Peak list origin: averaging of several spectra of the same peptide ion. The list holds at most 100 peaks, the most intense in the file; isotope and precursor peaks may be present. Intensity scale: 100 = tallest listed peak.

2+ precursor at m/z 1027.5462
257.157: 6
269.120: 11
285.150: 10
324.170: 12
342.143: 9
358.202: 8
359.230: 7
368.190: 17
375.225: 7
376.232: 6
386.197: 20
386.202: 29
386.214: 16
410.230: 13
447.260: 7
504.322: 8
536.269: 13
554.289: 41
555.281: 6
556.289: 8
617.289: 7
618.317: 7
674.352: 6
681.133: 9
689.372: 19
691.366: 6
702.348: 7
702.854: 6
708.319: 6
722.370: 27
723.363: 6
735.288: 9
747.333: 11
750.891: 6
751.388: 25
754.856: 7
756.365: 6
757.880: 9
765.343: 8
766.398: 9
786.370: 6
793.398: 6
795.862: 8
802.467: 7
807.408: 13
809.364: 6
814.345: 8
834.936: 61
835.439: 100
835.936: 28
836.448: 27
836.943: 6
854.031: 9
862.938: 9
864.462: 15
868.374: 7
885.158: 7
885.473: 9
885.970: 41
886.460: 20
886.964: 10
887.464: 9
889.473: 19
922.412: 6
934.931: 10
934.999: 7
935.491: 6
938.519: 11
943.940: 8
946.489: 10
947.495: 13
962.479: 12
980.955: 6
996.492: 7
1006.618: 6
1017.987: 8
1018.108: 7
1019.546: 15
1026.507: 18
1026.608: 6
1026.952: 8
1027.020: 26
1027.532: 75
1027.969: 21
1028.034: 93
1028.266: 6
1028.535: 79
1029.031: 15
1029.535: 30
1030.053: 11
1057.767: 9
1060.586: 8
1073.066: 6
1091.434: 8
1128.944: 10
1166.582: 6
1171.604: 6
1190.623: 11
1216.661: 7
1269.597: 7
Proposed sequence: GGAVTPAPAAAMLGSLAGWLSR
Assignment confidence: near certain
Modified residues: none | Chemical formula: C91H148N26O26S | Calculated mass: 2053.0779 Da | Intensity explained: 53% | Cleavages seen: 14 of 21 | Residues the ladder does not order: G1-A3, P6-A7, M12-L13, G18-W19, L20-R22
Marked peaks: 375.23 = y(3), 618.32 = y(5), 689.37 = y(6), 802.47 = y(7), 889.47 = y(8), 946.49 = y(9), 1190.62 = y(11), 702.35 = y(14)++, 750.89 = y(15)++, 834.94 = y(17)++, 885.47 = y(18)++, 935.00 = y(19)++, 285.15 = b(4), 386.20 = b(5), 554.29 = b(7), 722.37 = b(9), 793.40 = b(10), 864.46 = b(11), 358.20 = y(3)-NH3, 368.19 = b(5)-H2O, 536.27 = b(7)-H2O, 257.16 = a(4), 836.45 = a(11), 1027.53 = prec++, 702.85 = y(14)++ isotope, 723.36 = b(9) isotope, 835.44 = y(17)++ isotope, 835.94 = y(17)++ 2nd isotope, 935.49 = y(19)++ isotope, 1028.03 = prec++ isotope, 1028.54 = prec++ 2nd isotope, 1029.03 = prec++ 3rd isotope

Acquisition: This one is from Zea mays. Fragment ions were generated by CID.